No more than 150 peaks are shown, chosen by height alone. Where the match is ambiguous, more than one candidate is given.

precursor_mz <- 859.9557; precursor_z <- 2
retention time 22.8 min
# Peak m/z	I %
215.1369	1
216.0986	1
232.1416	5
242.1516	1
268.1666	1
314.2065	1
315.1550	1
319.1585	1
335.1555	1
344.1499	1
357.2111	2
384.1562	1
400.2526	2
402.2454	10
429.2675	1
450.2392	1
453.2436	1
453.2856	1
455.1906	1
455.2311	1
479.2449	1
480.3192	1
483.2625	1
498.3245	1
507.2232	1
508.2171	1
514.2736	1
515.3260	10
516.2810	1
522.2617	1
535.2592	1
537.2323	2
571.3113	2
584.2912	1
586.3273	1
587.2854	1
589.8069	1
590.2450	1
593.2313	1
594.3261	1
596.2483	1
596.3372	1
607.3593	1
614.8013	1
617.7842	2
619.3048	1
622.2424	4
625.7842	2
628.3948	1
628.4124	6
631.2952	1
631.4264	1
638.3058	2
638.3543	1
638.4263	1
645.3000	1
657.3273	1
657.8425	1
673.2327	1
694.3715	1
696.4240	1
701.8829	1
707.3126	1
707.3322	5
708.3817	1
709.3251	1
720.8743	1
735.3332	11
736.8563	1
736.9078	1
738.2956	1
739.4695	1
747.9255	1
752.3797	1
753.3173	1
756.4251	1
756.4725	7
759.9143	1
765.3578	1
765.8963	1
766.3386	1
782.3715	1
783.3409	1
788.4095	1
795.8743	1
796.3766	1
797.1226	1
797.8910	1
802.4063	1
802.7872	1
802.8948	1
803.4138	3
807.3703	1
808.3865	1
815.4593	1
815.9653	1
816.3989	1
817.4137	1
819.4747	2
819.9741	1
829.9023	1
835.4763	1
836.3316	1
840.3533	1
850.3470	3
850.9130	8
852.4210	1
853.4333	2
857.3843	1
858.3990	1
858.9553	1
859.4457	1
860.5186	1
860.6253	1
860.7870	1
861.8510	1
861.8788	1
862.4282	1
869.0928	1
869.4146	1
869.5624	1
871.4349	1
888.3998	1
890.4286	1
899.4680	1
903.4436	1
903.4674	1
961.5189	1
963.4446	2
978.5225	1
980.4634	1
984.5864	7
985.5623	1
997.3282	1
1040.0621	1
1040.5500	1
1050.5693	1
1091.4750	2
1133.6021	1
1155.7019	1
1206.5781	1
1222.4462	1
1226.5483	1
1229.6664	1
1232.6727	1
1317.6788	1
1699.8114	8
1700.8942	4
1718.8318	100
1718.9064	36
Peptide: IKDC(triox)GGIDLQILGIGR
Match probability: 85%
Lower-ranked matches: none found
Elemental formula: C72H127N21O25S
Calculated monoisotopic mass: 1717.9033 Da
Intensity explained: 31%
Bond coverage: 11 of 15
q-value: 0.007
Taxon: Akkermansia muciniphila
Neutral mass: 1717.897 Da
Residues the ladder does not order: K2-D3, G13-I14, G15-R16
Peak labels: 232.1416: y2; 357.2111: b3; 402.2454: y4; 508.2171: b4; 515.3260: y5; 622.2424: b6; 628.4124: y6; 735.3332: b7; 756.4725: y7; 803.4138: y15 2+; 850.3470: b8; 869.5624: y8; 963.4446: b9; 984.5864: y9; 1317.6788: b12; 1718.9064: precursor

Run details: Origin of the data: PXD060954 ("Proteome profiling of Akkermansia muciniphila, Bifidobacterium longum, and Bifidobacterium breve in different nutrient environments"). Taxonomy: Akkermansia muciniphila ATCC BAA-835. Enzyme: trypsin. The instrument in this experiment was timsTOF Pro.